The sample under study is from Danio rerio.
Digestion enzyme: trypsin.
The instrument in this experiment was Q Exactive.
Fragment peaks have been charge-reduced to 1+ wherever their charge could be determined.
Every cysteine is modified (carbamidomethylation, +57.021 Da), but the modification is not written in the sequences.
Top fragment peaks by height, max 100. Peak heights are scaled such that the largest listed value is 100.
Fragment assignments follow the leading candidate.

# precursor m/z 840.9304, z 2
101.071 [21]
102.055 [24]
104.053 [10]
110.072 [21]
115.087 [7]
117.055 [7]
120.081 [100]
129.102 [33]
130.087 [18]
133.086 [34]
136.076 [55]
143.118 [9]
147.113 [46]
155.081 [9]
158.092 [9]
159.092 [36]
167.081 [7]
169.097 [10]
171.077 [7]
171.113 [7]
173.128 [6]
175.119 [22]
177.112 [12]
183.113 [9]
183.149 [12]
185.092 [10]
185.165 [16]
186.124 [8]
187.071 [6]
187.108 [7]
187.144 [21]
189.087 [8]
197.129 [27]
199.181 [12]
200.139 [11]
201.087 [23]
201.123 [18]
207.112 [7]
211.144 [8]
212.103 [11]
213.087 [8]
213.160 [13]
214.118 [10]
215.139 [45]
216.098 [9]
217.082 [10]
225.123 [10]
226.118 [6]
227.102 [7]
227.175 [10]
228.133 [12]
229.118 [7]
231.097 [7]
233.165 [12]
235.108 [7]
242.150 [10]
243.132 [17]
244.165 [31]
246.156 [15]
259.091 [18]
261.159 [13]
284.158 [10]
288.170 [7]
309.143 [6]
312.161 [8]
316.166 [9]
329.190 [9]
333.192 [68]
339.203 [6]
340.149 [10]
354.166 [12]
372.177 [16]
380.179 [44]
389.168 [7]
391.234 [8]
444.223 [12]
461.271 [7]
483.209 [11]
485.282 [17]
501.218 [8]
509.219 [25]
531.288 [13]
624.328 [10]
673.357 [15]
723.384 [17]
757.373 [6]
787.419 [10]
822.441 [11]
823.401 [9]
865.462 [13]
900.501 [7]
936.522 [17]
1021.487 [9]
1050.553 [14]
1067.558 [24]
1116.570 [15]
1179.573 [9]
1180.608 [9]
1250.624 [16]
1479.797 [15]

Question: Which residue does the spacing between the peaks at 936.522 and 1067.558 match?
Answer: The residue matching the gap of 131.036 is methionine (M), residue mass 131.040.

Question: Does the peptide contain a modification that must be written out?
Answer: The answer is no.

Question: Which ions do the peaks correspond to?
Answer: y1 = 147.11 | y5 = 461.27 | y6 = 624.33 | y8 = 865.46 | y9 = 936.52 | y10 = 1067.56 | b2 = 243.13 | b3 = 372.18 | b4 = 501.22 | y1-H2O = 129.10 | y1-NH3 = 130.09 | y2-H2O = 200.14 | y2-NH3 = 201.12 | b2-H2O = 225.12 | b3-H2O = 354.17 | b4-H2O = 483.21 | a1 = 102.06 | a2 = 215.14 | LMA internal = 316.17 | LMAQ internal = 444.22 | immonium Q = 101.07 | immonium M = 104.05 | immonium Y = 136.08

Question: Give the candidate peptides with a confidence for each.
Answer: {"EIEELMAQIYGSVAK": "99%"}

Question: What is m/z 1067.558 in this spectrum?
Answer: Ion y10 is the peak at m/z 1067.558: the last 10 residues (MAQIYGSVAK), charge 1+.

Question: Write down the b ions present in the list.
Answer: b2, b3 and b4.

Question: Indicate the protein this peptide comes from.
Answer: Notochord granular surface (ngs, B3DI58), residues 263 to 277.